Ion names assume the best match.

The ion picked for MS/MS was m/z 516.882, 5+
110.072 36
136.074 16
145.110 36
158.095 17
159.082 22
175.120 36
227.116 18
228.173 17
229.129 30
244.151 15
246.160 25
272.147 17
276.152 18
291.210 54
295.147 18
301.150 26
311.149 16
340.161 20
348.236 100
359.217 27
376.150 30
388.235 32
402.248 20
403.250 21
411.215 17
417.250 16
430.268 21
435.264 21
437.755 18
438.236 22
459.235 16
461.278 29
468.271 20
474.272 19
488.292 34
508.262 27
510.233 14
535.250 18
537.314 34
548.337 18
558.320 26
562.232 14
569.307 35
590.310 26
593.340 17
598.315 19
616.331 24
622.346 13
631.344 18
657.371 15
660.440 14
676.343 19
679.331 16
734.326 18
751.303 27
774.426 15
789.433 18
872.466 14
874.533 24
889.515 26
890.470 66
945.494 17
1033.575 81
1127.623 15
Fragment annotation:
y1 +K(itraq4)	291.210
y2 +G	348.236
y12^2	676.343
b1 +(itraq4)-T	246.160
b4^2 +QK(itraq4)E	388.235
b5 +V	874.533
b7^2 +AQ	537.314
b10-NH3^2	657.371
cleaved tag	145.110
Assignment: (itraq4)-TQK(itraq4)EVAQVGTISANSDDSIGK(itraq4)
Reliability: strong, 90%
Could also be: nothing close
Mods: an iTRAQ 4-plex tag on the N-terminus, an iTRAQ 4-plex tag on K3 and an iTRAQ 4-plex tag on K21
Calculated mass: 2579.3768 Da
Matched intensity: 21%
Bond coverage: 7 of 20
Protein: Chaperonin GroEL (groEL, B5EN19)
Taxon: Acidithiobacillus ferrooxidans
Measured neutral mass: 2579.374 Da
Order taken from the database: Q2-E4, A6-Q7, V8-G9, T10-I19

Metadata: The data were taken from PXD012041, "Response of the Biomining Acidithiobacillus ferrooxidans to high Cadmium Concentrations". Species sampled: Acidithiobacillus ferrooxidans ATCC 53993. The study asks how the biomining acidophile Acidithiobacillus ferrooxidans ATCC 53993 copes with high cadmium concentrations. Cells grown without cadmium, cells adapted to 100 mM CdSO4 and cells given a 60 min shock in 75 mM CdSO4 were compared by iTRAQ 4-plex quantitative proteomics. The three labelled samples were pooled into one mix, which was injected three times as technical replicates. Cells washed, sonicated; proteins precipitated, reduced (TCEP), alkylated (MMTS), trypsin-digested, iTRAQ 4-plex labelled (114 control, 115 adapted 100 mM CdSO4, 116 75 mM CdSO4 shock), pooled; nanoLC C18 250 min gradient, TripleTOF 5600 IDA. Experimental condition: strain: ATCC 53993; material: cells; itraq mix: control (114), adapted to 100 mM CdSO4 (115), 60 min shock in 75 mM CdSO4 (116). Digestion: trypsin. The instrument used was TripleTOF 5600.